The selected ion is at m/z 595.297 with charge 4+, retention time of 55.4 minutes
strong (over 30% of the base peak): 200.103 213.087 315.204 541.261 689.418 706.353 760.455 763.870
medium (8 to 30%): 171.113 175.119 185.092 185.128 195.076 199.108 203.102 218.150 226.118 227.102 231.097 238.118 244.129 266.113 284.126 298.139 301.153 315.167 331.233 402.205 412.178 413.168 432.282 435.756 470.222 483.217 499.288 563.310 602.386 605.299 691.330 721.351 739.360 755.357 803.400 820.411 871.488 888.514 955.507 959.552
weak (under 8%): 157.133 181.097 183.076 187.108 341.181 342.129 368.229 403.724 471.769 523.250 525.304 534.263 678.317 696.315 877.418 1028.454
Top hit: KDPEAPTIDGNDAVYRHPSPAK
ID confidence: 99%
Next best: -
Mods: none; Matched intensity: 33%; Cleavages seen: 12 of 21; Neutral mass: 2377.159 Da; Residues whose order the peaks leave open: K1-D2, P6-T7, G10-D12, A13-V14, Y15-H17, P18-S19, A21-K22
Fragment ions: {"y2": 218.150, "y3": 315.204, "y5": 499.288, "y8": 955.507, "y10++": 563.310, "y13++": 706.353, "y14++": 763.870, "y15++": 820.411, "b2": 244.129, "b3": 341.181, "b4": 470.222, "b5": 541.261, "b7": 739.360, "y14-NH3++": 755.357, "b2-H2O": 226.118, "b2-NH3": 227.102, "b5-H2O": 523.250, "b7-H2O": 721.351, "int. PEA": 298.139, "int. DPE": 342.129, "int. DPEA": 413.168}

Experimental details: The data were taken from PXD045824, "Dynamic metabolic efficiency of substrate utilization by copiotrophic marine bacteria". Species listed for the study: Alteromonas macleodii and Ruegeria pomeroyi DSS-3. The sample: strain: DSS-3; material: cells; medium: acetate. Protease used: trypsin. Spectra were acquired on Orbitrap Fusion.